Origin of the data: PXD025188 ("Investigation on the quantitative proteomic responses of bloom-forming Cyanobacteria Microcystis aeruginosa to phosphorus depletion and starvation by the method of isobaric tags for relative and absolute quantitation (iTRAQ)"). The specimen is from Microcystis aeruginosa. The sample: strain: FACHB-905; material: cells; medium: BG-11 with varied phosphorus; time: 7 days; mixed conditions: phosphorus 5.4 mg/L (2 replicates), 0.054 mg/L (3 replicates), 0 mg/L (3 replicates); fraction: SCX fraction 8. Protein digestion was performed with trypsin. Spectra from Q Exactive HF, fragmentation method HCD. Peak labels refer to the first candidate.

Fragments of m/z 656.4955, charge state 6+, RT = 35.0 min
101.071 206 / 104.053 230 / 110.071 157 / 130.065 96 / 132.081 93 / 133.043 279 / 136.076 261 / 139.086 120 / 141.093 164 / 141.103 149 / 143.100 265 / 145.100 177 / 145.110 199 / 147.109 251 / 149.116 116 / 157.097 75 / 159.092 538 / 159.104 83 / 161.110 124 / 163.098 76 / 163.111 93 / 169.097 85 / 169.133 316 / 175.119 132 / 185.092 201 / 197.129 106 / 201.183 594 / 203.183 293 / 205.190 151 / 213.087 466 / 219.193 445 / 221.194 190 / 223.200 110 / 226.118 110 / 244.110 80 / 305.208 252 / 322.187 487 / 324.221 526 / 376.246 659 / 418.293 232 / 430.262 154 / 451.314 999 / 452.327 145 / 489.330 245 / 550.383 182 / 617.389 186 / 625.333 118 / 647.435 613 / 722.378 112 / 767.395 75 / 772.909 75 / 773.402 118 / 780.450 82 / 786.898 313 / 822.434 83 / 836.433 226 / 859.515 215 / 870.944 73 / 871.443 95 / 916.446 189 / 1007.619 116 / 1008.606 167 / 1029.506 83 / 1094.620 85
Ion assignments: 451.314 [y(1) +K[+304.2054]] | 550.383 [y(2) +V] | 647.435 [y(3) +P] | 324.221 [y(3)^2] | 859.515 [y(5) +PD] | 430.262 [y(5)^2] | 376.246 [b(1) +[+304.2054]-A] | 489.330 [b(2) +I] | 617.389 [b(3) +Q] | 780.450 [b(4) +Y] | 1094.620 [b(7) +VQS] | 722.378 [b(10)^2 +HPD] | 786.898 [b(11)^2 +E] | 836.433 [b(12)^2 +V] | 916.446 [b(13)^2 +C[+57.0215]] | 141.103 [internal PA-CO] | 169.097 [internal PA] | 169.133 [internal VP-CO] | 185.092 [internal PD-CO] | 197.129 [internal VP] | 213.087 [internal PD] | 226.118 [internal PAG] | 101.071 [imm Q] | 104.053 [imm M] | 110.071 [imm H] | 133.043 [imm C(cam)] | 136.076 [imm Y] | 159.092 [imm W] | 305.208 [cleaved tag]
Top hit: [+304.2054]-AIQYVQSHPDEVC[+57.0215]PAGWQEGDATMVPDPVK[+304.2054] as its M+1 isotope
Confidence in the match: probable, 85%
Modifications: an iTRAQ 8-plex tag on the N-terminus, carbamidomethylation on C13 and an iTRAQ 8-plex tag on K30 | Formula: C159[13C]14H266N44[15N]2O54S2 | Share of listed intensity explained: 58% | Residues the ladder does not order: V5-S7, H8-D10, P14-V25, P26-D27